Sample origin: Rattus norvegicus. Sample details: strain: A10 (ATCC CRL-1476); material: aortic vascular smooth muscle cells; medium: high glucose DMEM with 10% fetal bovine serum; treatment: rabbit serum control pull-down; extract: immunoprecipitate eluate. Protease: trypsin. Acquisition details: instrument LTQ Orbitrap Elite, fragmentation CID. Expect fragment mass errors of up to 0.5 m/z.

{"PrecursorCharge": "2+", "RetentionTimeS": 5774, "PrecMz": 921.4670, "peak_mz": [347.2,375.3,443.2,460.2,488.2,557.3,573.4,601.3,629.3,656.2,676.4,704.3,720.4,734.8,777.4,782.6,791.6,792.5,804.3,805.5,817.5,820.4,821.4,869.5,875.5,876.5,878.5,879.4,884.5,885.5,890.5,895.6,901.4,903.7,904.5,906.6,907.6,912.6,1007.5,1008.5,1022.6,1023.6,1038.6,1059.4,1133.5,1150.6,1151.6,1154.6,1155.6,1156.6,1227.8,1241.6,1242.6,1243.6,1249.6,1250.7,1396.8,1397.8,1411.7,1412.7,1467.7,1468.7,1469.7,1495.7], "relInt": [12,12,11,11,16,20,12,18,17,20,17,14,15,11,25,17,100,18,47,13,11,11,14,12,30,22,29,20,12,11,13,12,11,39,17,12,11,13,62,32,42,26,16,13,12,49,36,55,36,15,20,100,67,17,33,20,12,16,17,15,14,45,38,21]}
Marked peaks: 791.6 is y14++; 1241.6 is y10; 1242.6 is y10 isotope; 1007.5 is y8; 1154.6 is y9; 1468.7 is y13; 1469.7 is y13 isotope; 1155.6 is y9 isotope; 1008.5 is y8 isotope; 878.5 is y7; 777.4 is y6; 879.4 is y7 isotope; 601.3 is b6; 676.4 is y5; 1411.7 is y12; 488.2 is b5; 1412.7 is y12 isotope; 1467.7 is b13; 912.6 is prec-H2O++; 375.3 is y3; 573.4 is a6; 817.5 is b8-H2O
Best match: LFIGGLSFETTDE[Carbamidomethyl]SLR, 0.35; alternatively LFIGGLSFETTD[Carbamidomethyl]ESLR, 0.30; alternatively LFIGGLSFE[Carbamidomethyl]TTDESLR, 0.05
The peaks do not settle the modification site.
Precursor neutral mass: 1840.919 Da